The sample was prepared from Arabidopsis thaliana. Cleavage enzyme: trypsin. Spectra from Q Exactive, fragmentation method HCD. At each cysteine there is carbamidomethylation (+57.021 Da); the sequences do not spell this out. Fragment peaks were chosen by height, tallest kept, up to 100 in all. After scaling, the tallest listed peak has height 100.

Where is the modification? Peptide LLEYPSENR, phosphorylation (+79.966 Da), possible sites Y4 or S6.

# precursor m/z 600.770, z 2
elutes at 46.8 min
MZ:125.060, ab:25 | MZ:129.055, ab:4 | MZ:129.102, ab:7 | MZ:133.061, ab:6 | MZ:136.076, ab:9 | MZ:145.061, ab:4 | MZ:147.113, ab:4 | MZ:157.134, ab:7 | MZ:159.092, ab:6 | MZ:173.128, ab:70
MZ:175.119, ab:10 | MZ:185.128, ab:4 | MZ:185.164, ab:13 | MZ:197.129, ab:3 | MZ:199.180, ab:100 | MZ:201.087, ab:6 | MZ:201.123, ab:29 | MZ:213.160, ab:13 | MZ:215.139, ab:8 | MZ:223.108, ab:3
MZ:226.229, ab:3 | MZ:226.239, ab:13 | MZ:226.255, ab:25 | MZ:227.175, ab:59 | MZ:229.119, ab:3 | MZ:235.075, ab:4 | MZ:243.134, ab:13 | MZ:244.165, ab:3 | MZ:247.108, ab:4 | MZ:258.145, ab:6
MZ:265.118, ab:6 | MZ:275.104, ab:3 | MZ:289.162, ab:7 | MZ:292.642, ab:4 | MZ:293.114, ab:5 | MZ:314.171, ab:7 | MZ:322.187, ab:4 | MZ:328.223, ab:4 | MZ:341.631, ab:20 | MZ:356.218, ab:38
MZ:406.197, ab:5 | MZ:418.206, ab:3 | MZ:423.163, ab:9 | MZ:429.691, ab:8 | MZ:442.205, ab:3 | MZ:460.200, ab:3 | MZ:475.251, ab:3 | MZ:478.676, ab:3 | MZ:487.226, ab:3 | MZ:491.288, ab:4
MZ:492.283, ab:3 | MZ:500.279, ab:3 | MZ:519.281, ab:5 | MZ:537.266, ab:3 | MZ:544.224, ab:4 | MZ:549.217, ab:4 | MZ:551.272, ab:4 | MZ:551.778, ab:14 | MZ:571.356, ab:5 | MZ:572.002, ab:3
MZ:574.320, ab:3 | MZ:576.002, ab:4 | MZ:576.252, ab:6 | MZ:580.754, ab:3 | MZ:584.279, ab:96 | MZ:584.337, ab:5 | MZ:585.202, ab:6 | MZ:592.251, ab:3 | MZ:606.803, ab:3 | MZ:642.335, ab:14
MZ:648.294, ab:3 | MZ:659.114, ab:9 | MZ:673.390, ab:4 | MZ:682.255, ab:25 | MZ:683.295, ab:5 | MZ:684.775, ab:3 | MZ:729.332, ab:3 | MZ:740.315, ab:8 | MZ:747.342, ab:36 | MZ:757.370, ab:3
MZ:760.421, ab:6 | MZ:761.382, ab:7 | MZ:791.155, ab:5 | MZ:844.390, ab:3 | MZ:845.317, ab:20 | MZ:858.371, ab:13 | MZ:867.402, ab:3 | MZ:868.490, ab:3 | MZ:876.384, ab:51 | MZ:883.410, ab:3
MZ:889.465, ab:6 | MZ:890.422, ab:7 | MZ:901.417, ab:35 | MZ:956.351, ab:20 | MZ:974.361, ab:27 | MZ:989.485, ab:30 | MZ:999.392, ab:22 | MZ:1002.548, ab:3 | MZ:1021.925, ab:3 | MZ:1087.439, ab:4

The modification sits at S6, so the peptide is LLEYPS[Phospho]ENR. S6, not Y4, is consistent with y5++ at 341.631, y4 at 585.202 and y5 at 682.255.

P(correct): 99%
Marked peaks: 199.180 [a2]; 584.279 [y5-H3PO4]; 227.175 [b2]; 876.384 [y7-H3PO4]; 356.218 [b3]; 747.342 [y6-H3PO4]; 974.361 [y7]; 682.255 [y5]; 845.317 [y6]; 956.351 [y7-H2O]; 341.631 [y5++]; 551.778 [prec-H3PO4++]; 243.134 [internal LE]; 175.119 [y1]; 423.163 [y6++]; 136.076 [imm(Y)]; 215.139 [internal LE-CO]; 289.162 [y2]; 585.202 [y4]; 265.118 [internal EY-CO]; 406.197 [internal LEY]; 293.114 [internal EY]; 519.281 [b4]; 491.288 [a4]; 292.642 [y5-H3PO4++]; 1087.439 [y8]; 328.223 [a3]; 544.224 [y8++]; 418.206 [y3]; 592.251 [prec-NH3++]; 487.226 [y4-H3PO4]; 478.676 [y7-H2O++]; 275.104 [internal EY-H2O]